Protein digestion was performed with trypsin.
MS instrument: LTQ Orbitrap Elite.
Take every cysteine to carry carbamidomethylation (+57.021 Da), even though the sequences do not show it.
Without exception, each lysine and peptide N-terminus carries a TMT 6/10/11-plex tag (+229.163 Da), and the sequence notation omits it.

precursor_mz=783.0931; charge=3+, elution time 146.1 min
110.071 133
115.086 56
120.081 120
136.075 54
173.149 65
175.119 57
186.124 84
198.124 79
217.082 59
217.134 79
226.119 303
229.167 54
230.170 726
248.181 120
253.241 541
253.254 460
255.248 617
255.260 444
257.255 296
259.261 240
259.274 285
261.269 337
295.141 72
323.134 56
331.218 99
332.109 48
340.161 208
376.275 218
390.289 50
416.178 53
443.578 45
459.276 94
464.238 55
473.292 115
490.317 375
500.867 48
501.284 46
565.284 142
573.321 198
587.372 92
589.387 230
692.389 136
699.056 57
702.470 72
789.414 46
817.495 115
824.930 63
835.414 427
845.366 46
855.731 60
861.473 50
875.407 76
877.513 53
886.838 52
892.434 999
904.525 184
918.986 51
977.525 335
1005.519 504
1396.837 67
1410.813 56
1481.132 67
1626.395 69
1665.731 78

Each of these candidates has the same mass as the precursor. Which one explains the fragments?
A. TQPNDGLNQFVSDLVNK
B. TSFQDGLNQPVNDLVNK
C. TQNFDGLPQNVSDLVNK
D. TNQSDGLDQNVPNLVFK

C - TQNFDGLPQNVSDLVNK. Matching b and y ions: 8 for A, 6 for B, 12 for C and 3 for D.

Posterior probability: 99%
Ion assignments: y1 +K (376.28), y2 +N (490.32), y3 +V (589.39), y4 +L (702.47), y5 +D (817.50), y6 +S (904.53), b1 +T (331.22), b2 +Q (459.28), b3 +N (573.32), b5 +FD (835.41), b6 +G (892.43), b7 +L (1005.52), y2-NH3 (473.29), b6-NH3 (875.41), a7 (977.53), int PQN (340.16), int NVSD (416.18), immonium F (120.08), intact tag (230.17)